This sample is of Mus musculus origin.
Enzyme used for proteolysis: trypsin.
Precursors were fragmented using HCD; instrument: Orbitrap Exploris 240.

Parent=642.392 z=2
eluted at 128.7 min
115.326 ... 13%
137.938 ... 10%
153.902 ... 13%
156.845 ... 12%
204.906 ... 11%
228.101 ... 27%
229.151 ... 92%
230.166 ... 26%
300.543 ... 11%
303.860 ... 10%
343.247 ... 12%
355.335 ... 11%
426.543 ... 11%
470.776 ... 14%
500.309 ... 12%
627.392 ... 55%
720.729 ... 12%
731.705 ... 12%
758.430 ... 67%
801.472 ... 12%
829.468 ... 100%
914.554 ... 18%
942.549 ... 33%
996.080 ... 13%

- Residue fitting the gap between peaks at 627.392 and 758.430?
  It works out to 131.038, which fits methionine (M) (residue mass 131.040).

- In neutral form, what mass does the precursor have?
  Multiplying (m/z − 1.00728) by 2 gives a neutral mass of 1282.769 Da.

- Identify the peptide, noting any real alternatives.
  [TMT6plex]-LIGNMALLPL
How sure: 0.99

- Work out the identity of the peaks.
  229.151 [y2], 230.166 [tag ion], 343.247 [b1], 627.392 [b4], 758.430 [b5], 801.472 [a6], 829.468 [b6], 914.554 [a7], 942.549 [b7]

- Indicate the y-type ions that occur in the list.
  y2.